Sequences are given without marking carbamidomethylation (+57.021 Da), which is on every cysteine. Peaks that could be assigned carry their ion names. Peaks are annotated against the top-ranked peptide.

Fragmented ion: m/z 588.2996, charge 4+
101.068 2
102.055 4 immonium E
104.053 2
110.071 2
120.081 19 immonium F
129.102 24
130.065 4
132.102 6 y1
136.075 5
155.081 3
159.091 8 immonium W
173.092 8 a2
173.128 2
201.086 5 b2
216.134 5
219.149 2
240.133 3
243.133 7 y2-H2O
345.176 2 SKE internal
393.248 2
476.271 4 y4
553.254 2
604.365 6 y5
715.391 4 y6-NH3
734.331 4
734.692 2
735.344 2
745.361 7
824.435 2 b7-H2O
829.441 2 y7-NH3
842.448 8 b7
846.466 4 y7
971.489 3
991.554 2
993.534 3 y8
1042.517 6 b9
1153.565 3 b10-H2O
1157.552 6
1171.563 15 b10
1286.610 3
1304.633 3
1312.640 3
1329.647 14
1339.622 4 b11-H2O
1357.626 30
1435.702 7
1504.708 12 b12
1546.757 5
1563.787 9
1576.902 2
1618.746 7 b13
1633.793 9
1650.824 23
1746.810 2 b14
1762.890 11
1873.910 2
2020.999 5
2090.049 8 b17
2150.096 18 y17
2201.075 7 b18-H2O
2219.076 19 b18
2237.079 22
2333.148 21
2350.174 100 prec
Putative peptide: AEKNRKDAEEWFNQKSKEL
Estimated confidence: 99%
Modified residues: none; Molecular formula: C102H160N30O34; Calculated mass: 2349.1713 Da; Protein match: Keratin, type I cytoskeletal 10 (Krt10, P02535); Species: Mus musculus; Measured neutral mass: 2349.169 Da; Order taken from the database: A1-E2, K3-D7, A8-E9, S16-K17

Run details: The analysed material came from Mus musculus. Take into account that no protease digestion was applied to these peptides. The measurements were made on Q Exactive.